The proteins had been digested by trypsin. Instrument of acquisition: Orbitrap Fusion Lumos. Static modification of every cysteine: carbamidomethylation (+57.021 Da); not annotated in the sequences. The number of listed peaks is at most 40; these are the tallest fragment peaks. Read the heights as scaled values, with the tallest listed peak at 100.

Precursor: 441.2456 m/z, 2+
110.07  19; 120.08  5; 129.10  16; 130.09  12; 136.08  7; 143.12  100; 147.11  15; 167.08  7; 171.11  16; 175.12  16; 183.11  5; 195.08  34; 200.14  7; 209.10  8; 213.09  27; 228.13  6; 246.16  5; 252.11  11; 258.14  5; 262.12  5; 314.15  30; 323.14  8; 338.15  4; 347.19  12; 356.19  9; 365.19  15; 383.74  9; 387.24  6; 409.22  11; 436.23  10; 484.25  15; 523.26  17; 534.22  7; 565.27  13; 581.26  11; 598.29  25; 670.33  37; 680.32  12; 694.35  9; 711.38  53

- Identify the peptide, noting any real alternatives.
  GILNHAEK
ID confidence: confident, 99%
Close rivals: n/a

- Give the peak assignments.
  y1	147.11
y4	484.25
y5	598.29
y6	711.38
y6(2+)	356.19
b2	171.11
y1-H2O	129.10
y1-NH3	130.09
y2-H2O	258.14
y5-NH3	581.26
y6-NH3	694.35
a2	143.12
internal-LN-CO	200.14
internal-HA	209.10
internal-LN	228.13
internal-NH	252.11
internal-HAE	338.15
internal-LNH	365.19
internal-LNHA	436.23
imm. H	110.07

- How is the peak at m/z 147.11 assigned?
  It is y1 at m/z 147.11: the last residue (K), charge 1+.

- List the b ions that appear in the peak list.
  b2.

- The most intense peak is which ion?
  Identity of m/z 143.12: a2 - the first 2 residues (GI), charge 1+, minus CO.

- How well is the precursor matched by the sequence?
  That is an error of 0.0 ppm, since the calculated m/z is 441.2456.